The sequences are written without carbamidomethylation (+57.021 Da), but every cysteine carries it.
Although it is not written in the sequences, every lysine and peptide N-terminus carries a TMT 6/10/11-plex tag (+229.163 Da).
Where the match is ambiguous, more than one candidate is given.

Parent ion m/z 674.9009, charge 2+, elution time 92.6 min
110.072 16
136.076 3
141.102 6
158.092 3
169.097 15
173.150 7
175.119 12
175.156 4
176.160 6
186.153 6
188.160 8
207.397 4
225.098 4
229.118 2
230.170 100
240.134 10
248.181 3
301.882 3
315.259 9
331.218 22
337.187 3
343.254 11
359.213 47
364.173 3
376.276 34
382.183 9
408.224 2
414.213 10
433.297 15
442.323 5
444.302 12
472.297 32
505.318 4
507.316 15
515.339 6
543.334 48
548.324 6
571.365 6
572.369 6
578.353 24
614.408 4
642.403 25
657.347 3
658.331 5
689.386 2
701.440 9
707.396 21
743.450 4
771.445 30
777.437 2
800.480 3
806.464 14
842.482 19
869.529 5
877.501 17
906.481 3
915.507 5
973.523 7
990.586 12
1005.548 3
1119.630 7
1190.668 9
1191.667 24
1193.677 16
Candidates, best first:
1) ELAVEAMK	99%
Modified residues: only the fixed ones; Molecular formula: C54[13C]8H107N11[15N]2O17S; Calculated mass: 1347.7838 Da; Intensity explained: 63%; Cleavages seen: 7 of 7; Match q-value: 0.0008
Annotated peaks: 229.118 (internal-VE); 230.170 (cleaved tag); 331.218 (a1); 359.213 (b1); 376.276 (y1); 444.302 (a2); 472.297 (b2); 507.316 (y2); 515.339 (a3); 543.334 (b3); 578.353 (y3); 614.408 (a4); 642.403 (b4); 689.386 (y4-H2O); 707.396 (y4); 743.450 (a5); 771.445 (b5); 806.464 (y5); 842.482 (b6); 877.501 (y6); 973.523 (b7); 990.586 (y7)

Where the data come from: Origin (species): Mus musculus. Experimental condition: material: heart; mixed conditions: sexes and strains or genotypes in one TMT set; fraction: 3. Protease used: trypsin. The measurements used Q Exactive HF as the mass spectrometer and HCD for fragmentation.